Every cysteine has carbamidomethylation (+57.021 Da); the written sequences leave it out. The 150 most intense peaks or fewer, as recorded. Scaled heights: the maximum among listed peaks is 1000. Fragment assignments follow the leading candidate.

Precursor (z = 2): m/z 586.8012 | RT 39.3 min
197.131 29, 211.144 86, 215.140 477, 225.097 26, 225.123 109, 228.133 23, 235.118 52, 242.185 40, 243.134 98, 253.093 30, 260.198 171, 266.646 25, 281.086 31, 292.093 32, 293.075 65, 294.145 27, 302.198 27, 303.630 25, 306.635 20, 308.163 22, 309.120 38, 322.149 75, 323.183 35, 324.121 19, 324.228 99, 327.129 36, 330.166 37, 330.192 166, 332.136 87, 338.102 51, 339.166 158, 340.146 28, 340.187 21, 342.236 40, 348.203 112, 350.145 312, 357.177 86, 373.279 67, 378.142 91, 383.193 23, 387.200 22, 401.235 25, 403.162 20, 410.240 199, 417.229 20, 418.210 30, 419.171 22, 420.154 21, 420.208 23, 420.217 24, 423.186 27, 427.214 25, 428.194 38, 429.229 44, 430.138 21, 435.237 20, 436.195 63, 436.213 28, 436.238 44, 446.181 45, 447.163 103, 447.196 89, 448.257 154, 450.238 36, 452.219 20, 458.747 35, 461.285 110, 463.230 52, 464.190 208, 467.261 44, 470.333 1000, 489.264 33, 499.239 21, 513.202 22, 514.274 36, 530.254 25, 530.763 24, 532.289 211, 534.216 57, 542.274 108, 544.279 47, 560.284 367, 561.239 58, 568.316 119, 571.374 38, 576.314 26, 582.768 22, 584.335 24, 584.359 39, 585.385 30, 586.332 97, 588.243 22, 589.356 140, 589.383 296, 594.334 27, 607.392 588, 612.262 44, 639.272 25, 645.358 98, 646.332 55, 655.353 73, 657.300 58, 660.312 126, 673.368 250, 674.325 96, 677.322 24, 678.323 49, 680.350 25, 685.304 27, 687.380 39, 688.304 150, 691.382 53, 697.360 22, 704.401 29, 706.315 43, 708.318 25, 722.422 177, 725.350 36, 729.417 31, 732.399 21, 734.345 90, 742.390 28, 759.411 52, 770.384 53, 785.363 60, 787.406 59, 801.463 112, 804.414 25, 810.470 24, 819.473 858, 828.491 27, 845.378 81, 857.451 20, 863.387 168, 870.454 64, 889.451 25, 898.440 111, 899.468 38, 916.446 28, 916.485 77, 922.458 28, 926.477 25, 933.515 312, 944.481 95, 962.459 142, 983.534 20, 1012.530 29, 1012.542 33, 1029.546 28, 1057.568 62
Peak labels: 863.387 -> y8, 339.166 -> y6^2+, 448.257 -> y4, 962.459 -> y9, 734.345 -> y7, 211.144 -> b2, 845.378 -> y8-H2O, 330.166 -> y6-H2O^2+, 725.350 -> b7, 423.186 -> y8-H2O^2+, 530.254 -> y10^2+, 708.318 -> b7-NH3, 677.322 -> y6
Sequence: LPVEGDNPFGK (good, 90%)
Modified residues: none; Elemental formula: C53H81N13O17; Error: +0.4 ppm; Matched intensity: 8%; Backbone bonds with an ion: 6 of 10; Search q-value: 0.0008

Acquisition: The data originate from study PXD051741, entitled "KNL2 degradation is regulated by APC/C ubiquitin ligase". The sample was prepared from Arabidopsis thaliana. Conditions of this sample: extract: IgG bead affinity purification, in-gel tryptic digest. Proteolytic enzyme: trypsin. Measured on maXis.